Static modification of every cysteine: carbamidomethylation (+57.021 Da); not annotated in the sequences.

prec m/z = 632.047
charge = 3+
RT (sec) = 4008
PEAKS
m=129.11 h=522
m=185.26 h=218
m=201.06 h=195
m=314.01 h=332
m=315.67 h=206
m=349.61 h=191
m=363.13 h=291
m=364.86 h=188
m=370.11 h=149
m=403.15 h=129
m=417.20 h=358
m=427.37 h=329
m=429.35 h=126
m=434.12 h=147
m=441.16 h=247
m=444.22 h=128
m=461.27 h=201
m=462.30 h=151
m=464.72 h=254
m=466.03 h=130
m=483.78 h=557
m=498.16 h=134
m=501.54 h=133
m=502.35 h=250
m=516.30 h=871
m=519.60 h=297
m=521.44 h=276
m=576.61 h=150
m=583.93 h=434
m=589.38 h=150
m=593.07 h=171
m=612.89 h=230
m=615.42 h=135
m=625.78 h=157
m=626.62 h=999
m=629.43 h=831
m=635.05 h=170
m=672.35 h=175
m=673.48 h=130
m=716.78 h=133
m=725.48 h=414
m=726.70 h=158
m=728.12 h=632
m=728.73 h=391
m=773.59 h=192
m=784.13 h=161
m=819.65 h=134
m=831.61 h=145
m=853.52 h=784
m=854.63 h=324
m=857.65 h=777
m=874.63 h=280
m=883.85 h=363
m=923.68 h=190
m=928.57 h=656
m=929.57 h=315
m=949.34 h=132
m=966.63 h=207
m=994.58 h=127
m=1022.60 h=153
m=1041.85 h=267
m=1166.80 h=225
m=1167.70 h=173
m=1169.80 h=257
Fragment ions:
417.20	y3
516.30	y4
629.43	y5
728.73	y6
364.86	y6²⁺
857.65	y7
429.35	y7²⁺
928.57	y8
1041.85	y9
521.44	y9²⁺
1169.80	y10
635.05	y11²⁺
784.13	y14²⁺
819.65	y15²⁺
883.85	y17²⁺
441.16	b5
314.01	b7²⁺
725.48	b8
853.52	b9
427.37	b9²⁺
966.63	b10
483.78	b10²⁺
519.60	b11²⁺
1166.80	b12
583.93	b12²⁺
129.11	y1-H2O or b3²⁺
874.63	b17²⁺ or y17-H2O²⁺
854.63	b9 iso1
929.57	y8 iso1
1167.70	b12 iso1
ID: KGAALNAVQIAEVLVNRK
ID confidence: 0.99
Other possibilities: nothing close
Mods: none; Formula: C83H148N26O24; Monoisotopic mass: 1893.1160 Da; Backbone bonds with an ion: 13 of 17; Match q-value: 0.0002; Order not fixed by the main ion series: G2-A3, N6-A7, N16-K18

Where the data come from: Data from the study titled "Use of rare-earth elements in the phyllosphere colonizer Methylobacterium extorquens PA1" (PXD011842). The biological source of the sample is Methylorubrum extorquens PA1. Sample details: strain: PA1; material: bacterial cells. Digest: trypsin. Instrument: Orbitrap Fusion; fragmentation: HCD. Fragment masses are of low resolution, good to about 0.5 m/z.